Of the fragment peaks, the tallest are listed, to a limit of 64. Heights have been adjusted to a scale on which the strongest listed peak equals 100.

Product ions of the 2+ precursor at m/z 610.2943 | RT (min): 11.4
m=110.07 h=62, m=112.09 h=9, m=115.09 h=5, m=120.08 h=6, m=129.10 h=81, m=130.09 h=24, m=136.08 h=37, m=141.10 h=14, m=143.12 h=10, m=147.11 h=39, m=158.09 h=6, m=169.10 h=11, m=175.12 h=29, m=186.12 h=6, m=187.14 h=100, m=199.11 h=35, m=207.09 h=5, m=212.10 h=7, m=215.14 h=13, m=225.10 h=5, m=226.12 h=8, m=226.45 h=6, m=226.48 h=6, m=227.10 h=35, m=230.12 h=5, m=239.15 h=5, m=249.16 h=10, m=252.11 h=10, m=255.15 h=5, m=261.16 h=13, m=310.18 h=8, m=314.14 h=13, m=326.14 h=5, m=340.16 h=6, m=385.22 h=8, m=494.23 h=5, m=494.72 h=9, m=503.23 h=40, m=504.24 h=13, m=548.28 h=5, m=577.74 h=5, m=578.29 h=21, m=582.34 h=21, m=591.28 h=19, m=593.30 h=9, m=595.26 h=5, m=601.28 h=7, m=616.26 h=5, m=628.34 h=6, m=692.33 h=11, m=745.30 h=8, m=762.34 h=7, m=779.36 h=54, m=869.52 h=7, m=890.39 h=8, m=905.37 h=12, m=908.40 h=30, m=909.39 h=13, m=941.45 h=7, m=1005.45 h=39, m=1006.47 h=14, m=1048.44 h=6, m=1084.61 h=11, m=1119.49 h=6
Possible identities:
* TLPESTSNENK | 0.99
Mods: none
Chemical formula: C49H82N14O22
Mass error: +1.0 ppm
Intensity explained: 53%
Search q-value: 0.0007
Observed mass: 1218.574 Da
Fragment annotation:
m=110.07 h=62 ?, m=112.09 h=9 ?, m=115.09 h=5 ?, m=120.08 h=6 ?, m=129.10 h=81 y1-H2O, m=130.09 h=24 y1-NH3, m=136.08 h=37 ?, m=141.10 h=14 ?, m=143.12 h=10 ?, m=147.11 h=39 y1, m=158.09 h=6 ?, m=169.10 h=11 ?, m=175.12 h=29 ?, m=186.12 h=6 ?, m=187.14 h=100 a2, m=199.11 h=35 internal PE-CO, m=207.09 h=5 ?, m=212.10 h=7 ?, m=215.14 h=13 b2, m=225.10 h=5 ?, m=226.12 h=8 ?, m=226.45 h=6 ?, m=226.48 h=6 ?, m=227.10 h=35 internal PE, m=230.12 h=5 ?, m=239.15 h=5 ?, m=249.16 h=10 ?, m=252.11 h=10 ?, m=255.15 h=5 ?, m=261.16 h=13 y2, m=310.18 h=8 ?, m=314.14 h=13 internal PES, m=326.14 h=5 ?, m=340.16 h=6 ?, m=385.22 h=8 ?, m=494.23 h=5 y9-H2O²⁺, m=494.72 h=9 ?, m=503.23 h=40 y9²⁺, m=504.24 h=13 y4, m=548.28 h=5 ?, m=577.74 h=5 ?, m=578.29 h=21 ?, m=582.34 h=21 ?, m=591.28 h=19 ?, m=593.30 h=9 ?, m=595.26 h=5 ?, m=601.28 h=7 ?, m=616.26 h=5 internal PESTSN, m=628.34 h=6 ?, m=692.33 h=11 y6, m=745.30 h=8 ?, m=762.34 h=7 ?, m=779.36 h=54 y7, m=869.52 h=7 ?, m=890.39 h=8 y8-H2O, m=905.37 h=12 ?, m=908.40 h=30 y8, m=909.39 h=13 ?, m=941.45 h=7 ?, m=1005.45 h=39 y9, m=1006.47 h=14 ?, m=1048.44 h=6 ?, m=1084.61 h=11 ?, m=1119.49 h=6 ?

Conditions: Protein cleavage by trypsin. Acquired with HCD fragmentation.